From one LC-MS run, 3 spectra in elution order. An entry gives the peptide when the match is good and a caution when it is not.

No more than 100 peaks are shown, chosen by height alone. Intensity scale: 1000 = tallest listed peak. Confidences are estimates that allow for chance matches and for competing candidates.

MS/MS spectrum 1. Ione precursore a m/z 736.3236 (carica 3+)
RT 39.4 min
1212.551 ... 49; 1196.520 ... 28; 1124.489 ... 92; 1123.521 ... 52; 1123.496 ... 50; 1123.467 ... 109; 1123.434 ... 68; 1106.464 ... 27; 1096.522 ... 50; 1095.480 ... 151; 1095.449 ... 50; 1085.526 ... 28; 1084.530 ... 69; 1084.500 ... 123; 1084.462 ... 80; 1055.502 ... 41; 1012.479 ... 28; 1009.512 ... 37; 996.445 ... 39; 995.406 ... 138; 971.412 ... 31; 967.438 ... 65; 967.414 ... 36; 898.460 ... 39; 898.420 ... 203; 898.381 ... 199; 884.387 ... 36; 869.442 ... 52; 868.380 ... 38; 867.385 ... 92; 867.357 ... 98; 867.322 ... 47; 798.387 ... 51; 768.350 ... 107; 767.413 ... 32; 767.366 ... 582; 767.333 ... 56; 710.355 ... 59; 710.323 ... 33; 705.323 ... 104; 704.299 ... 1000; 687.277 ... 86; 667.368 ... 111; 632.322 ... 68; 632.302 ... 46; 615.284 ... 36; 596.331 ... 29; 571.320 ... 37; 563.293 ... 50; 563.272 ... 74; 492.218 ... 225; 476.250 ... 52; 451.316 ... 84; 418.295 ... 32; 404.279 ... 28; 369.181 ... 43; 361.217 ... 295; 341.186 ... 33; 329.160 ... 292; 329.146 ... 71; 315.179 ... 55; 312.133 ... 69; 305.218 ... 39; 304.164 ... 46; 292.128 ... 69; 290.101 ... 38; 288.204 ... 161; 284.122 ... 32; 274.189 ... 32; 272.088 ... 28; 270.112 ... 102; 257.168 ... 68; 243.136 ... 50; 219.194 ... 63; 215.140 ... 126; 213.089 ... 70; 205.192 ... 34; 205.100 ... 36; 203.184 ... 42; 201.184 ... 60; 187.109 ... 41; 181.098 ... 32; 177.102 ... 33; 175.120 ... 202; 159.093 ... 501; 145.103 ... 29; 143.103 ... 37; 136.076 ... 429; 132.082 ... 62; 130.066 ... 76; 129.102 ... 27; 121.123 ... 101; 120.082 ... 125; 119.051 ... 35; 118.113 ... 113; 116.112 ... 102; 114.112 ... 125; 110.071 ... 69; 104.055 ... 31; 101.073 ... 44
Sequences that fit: no confident match

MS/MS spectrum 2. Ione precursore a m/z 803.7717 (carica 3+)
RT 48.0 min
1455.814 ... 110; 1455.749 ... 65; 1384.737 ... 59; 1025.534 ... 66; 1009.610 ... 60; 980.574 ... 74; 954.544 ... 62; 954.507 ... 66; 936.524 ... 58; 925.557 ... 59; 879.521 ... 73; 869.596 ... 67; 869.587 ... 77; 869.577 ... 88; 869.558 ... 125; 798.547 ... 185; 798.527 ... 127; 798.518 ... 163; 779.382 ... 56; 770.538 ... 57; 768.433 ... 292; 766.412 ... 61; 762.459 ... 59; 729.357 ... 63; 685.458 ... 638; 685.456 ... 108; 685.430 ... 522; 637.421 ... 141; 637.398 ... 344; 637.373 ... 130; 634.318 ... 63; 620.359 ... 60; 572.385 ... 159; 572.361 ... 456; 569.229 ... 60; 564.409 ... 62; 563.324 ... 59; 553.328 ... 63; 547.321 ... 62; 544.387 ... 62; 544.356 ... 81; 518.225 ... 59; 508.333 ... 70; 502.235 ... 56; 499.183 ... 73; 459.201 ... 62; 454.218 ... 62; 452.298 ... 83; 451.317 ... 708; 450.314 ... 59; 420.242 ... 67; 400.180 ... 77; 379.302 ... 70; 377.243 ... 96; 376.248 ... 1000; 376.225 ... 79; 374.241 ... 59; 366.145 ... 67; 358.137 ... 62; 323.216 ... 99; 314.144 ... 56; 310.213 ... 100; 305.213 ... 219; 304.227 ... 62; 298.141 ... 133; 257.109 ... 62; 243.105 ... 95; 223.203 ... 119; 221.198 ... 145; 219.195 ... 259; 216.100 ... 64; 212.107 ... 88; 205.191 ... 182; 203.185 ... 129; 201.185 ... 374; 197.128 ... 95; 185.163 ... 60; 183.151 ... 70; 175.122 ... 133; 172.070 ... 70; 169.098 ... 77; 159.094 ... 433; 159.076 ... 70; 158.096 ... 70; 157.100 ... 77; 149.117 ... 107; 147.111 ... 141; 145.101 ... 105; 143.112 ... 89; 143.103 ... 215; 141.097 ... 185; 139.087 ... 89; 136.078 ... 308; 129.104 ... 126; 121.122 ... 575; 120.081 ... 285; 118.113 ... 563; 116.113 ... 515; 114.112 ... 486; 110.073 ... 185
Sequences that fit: {"(itraq8)-APVLLAGTADGNAWMWK(itraq8)": "very likely, 95%"}
Marked peaks: y1 (451.317), y2 (637.398), y3 (768.433), y4 (954.507), y5 (1025.534), b1 (376.248), b3 (572.361), b4 (685.456), b5 (798.547), b6 (869.577), b13 (1455.814), y2-NH3 (620.359), a3 (544.387), a5 (770.538), int PVL (310.213), int ADGN (358.137), imm. W (159.094), tag ion (305.213), reporter (114.112), reporter (116.113), reporter (118.113), reporter (121.122)

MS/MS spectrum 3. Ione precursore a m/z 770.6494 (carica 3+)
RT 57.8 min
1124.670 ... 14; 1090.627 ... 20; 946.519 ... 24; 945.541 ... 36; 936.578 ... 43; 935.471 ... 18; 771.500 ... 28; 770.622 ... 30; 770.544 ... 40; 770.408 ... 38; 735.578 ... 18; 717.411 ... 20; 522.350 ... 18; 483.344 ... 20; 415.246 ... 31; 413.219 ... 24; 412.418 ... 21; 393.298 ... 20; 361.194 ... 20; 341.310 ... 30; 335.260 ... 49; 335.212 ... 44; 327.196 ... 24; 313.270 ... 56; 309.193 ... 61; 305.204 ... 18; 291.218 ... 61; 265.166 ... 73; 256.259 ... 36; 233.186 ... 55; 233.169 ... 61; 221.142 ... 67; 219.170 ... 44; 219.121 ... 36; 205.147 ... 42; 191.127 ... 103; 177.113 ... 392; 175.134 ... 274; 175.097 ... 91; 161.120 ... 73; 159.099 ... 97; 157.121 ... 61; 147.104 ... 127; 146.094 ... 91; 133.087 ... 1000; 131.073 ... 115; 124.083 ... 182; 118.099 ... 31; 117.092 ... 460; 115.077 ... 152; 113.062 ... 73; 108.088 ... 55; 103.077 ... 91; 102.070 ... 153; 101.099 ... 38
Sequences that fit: unknown

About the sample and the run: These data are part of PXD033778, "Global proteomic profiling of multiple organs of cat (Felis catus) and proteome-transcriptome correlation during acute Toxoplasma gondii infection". The sample analysed here came from Felis catus. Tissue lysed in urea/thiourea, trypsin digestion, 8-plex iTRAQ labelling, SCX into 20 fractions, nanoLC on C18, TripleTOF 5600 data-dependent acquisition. Digestion of the proteins employed trypsin. Acquisition instrument: TripleTOF 5600.